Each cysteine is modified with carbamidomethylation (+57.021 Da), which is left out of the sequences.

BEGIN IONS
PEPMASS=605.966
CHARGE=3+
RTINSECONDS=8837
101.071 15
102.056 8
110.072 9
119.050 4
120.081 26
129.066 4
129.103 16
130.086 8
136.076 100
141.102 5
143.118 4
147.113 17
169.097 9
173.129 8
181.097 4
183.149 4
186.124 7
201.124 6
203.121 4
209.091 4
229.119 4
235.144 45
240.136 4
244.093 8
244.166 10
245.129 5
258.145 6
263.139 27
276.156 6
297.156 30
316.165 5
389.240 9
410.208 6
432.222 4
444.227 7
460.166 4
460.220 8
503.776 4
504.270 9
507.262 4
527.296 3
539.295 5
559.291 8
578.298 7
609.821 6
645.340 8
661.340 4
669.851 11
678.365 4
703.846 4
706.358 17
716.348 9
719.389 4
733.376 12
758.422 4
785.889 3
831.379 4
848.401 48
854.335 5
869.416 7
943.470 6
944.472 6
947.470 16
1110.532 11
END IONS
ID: VYFPAQYVDQTDLEK (confidence 99%)
Modifications: none; Theoretical neutral mass: 1814.8727 Da; Matched intensity: 80%; Cleavages seen: 12 of 14; Organism: Homo sapiens; Order not fixed by the main ion series: V1-Y2, Q10-T11
Marked peaks: y1 (147.113), y2 (276.156), y3 (389.240), y4 (504.270), y6 (733.376), y7 (848.401), y8 (947.470), y9 (1110.532), y12++ (703.846), b2 (263.139), b3 (410.208), b4 (507.262), b5 (578.298), b6 (706.358), b7 (869.416), y1-H2O (129.103), y1-NH3 (130.086), y2-H2O (258.145), y6-NH3 (716.348), y7-NH3 (831.379), b2-H2O (245.129), a2 (235.144), a6 (678.365), int PA-CO (141.102), int PA (169.097), int DL-CO (201.124), int DL (229.119), int DQ (244.093), int PAQ (297.156), int FPA (316.165), int FPAQ (444.227), int DQTD (460.166), int PAQY (460.220), int PAQYV (559.291), Q immonium (101.071), E immonium (102.056), F immonium (120.081), Y immonium (136.076)

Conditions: The biological material was derived from Homo sapiens. Experimental condition: method: Q Exactive, LC-MS/MS. Peptides were fragmented with HCD.